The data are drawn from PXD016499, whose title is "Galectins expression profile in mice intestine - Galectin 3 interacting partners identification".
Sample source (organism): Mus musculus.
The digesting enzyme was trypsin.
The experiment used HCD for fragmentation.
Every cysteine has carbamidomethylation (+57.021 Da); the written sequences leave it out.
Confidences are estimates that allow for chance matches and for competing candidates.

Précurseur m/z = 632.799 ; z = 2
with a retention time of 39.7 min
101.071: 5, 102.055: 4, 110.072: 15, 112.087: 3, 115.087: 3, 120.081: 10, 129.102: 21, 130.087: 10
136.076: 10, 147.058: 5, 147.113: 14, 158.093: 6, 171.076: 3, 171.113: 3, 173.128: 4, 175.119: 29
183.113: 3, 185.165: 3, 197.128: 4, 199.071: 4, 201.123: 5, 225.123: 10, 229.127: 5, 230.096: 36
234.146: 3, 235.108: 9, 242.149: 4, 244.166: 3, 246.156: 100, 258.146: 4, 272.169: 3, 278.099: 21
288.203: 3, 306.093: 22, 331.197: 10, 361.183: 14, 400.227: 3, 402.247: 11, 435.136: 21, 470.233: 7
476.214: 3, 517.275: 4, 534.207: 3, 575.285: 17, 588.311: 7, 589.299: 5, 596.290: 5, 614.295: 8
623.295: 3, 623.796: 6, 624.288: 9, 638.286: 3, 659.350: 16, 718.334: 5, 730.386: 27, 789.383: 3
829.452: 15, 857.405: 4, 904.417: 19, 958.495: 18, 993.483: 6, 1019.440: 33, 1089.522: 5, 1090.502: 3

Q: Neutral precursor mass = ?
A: 1263.583 Da, found by subtracting 1.00728 from the m/z and multiplying the difference by 2.

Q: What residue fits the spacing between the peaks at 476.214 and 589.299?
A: Peak-to-peak difference 113.085; matches leucine or isoleucine (L/I), residue mass 113.084.

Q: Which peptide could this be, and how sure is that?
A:
* DFQRELDDAR (confidence 0.99)

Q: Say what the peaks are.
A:
  246.156 y2
  1019.440 b8
  175.119 y1
  904.417 b7
  575.285 y9²⁺
  361.183 y3
  120.081 Imm-F
  235.108 a2
  624.288 precursor-NH3²⁺
  623.796 precursor-H2O²⁺
  158.093 y1-NH3
  101.071 Imm-Q
  718.334 y6
  589.299 y5
  229.127 y2-NH3
  102.055 Imm-E
  857.405 y7-NH3
  112.087 Imm-R-NH3
  789.383 b6
  476.214 y4

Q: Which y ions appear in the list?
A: y1, y2, y3, y4, y5, y6 and y9.

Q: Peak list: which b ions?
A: b6, b7 and b8.

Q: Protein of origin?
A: Myosin-11 (Myh11, O08638), residues 1656 to 1665.

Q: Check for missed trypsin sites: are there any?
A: missed=1; after R4.